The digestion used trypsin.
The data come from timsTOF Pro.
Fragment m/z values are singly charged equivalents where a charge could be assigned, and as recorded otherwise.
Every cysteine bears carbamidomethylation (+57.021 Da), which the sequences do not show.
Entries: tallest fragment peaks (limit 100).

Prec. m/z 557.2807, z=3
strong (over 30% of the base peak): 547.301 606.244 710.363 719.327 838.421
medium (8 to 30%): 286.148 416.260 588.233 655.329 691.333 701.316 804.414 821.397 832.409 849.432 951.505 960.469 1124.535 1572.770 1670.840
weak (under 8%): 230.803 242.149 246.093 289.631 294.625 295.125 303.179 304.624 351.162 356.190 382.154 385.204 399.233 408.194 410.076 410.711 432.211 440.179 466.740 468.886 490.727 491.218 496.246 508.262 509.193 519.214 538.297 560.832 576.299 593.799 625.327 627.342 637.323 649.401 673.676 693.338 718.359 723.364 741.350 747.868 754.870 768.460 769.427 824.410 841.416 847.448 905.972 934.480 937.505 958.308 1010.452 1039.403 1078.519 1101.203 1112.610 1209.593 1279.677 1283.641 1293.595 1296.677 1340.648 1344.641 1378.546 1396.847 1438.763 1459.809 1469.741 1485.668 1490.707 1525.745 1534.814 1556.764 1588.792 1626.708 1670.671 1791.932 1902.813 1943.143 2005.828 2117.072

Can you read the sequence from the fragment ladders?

The neutral mass of the precursor (m/z 557.2807, 3+) is 1668.820 Da.

y series, C-terminal end first, starting from the mass of water plus a proton (19.018):
y2 303.179: +284.161 = a gap that may be Q + R (this step gives no order)
y3 416.260: +113.081 = L/I
y4 547.301: +131.041 = M
y5 710.363: +163.062 = Y
y6 838.421: +128.058 = Q
y7 951.505: +113.084 = L/I
y? 1572.770: +621.265 = a stretch of undetermined residues
What is left from the last y ion to MH+: 97.06 = P

b ions, from the N-terminus, starting at a proton (1.007):
b? 382.154: +381.147 = a stretch of undetermined residues
b? 519.214: +137.060 = H
b? 606.244: +87.030 = S
b? 719.327: +113.083 = L/I
b? 832.409: +113.082 = L/I
b? 960.469: +128.060 = Q

Between the cleavages of b 382.154 and y 1572.770, by the precursor mass: 284.09 = a gap that may be H + M(+15.99) (this step gives no order)

The steps fix P<284.09>HSLLQYML<284.161>, where a mass stands for residues that they leave open. L = Leu or Ile.

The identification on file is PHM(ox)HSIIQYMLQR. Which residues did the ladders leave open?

284.09 = HM(ox) (calculated 284.094)
284.161 = QR (calculated 284.160)
The peptide's calculated mass is 1668.823 Da.

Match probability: 99%
Annotation:
| m/z | ion |
|---|---|
| 242.149 | IQ internal |
| 286.148 | y2-17 |
| 303.179 | y2 |
| 351.162 | b6-18(2+) |
| 382.154 | b3 |
| 399.233 | y3-17 |
| 408.194 | YML internal |
| 416.260 | y3 |
| 491.218 | a4 |
| 509.193 | HM(ox)HS internal |
| 519.214 | b4 |
| 547.301 | y4 |
| 588.233 | b5-18 |
| 606.244 | b5 |
| 655.329 | b6-64 |
| 691.333 | a6 |
| 693.338 | y5-17 |
| 701.316 | b6-18 |
| 710.363 | y5 |
| 718.359 | y11(2+) |
| 719.327 | b6 |
| 804.414 | a7 |
| 821.397 | y6-17 |
| 832.409 | b7 |
| 838.421 | y6 |
| 934.480 | y7-17 |
| 951.505 | y7 |
| 960.469 | b8 |
| 1572.770 | y12 |